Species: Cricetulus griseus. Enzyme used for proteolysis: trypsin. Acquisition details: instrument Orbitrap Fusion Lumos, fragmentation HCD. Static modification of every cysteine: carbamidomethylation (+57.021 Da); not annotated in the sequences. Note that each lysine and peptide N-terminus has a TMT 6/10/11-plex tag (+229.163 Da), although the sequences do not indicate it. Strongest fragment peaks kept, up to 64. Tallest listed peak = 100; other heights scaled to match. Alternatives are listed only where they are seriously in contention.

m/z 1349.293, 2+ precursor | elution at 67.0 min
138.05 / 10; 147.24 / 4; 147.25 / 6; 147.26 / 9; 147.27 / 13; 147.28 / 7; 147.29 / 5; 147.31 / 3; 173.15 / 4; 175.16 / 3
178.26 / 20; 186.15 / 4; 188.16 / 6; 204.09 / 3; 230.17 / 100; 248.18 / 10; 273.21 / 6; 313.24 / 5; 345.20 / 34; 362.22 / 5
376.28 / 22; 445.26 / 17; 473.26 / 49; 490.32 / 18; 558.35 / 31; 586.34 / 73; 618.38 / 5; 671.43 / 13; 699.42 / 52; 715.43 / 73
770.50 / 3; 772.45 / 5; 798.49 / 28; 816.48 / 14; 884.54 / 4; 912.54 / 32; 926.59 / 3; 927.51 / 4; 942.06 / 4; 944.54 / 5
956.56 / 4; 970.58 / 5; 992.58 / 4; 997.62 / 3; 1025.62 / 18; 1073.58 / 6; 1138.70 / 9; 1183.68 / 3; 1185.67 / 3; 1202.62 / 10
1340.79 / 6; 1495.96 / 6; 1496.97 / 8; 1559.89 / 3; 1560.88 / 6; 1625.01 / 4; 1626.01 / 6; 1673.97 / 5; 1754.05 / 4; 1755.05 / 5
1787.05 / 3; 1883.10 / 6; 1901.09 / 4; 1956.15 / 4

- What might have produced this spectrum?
  DQLIVNLLKEEQTPQNK
Confidence: very high

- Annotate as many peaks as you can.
  230.17 -> tag ion | 345.20 -> b1+ | 376.28 -> y1+ | 445.26 -> a2+ | 473.26 -> b2+ | 490.32 -> y2+ | 558.35 -> a3+ | 586.34 -> b3+ | 618.38 -> y3+ | 671.43 -> a4+ | 699.42 -> b4+ | 715.43 -> y4+ | 770.50 -> a5+ | 798.49 -> b5+ | 816.48 -> y5+ | 884.54 -> a6+ | 912.54 -> b6+ | 927.51 -> y6-NH3+ | 944.54 -> y6+ | 997.62 -> a7+ | 1025.62 -> b7+ | 1073.58 -> y7+ | 1138.70 -> b8+ | 1202.62 -> y8+ | 1340.79 -> precursor-NH3++ | 1495.96 -> b9+ | 1496.97 -> b9+ M+1 | 1559.89 -> y9+ | 1560.88 -> y9+ M+1 | 1625.01 -> b10+ | 1626.01 -> b10+ M+1 | 1754.05 -> b11+ | 1755.05 -> b11+ M+1

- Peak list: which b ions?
  b1, b2, b3, b4, b5, b6, b7, b8, b9, b10 and b11.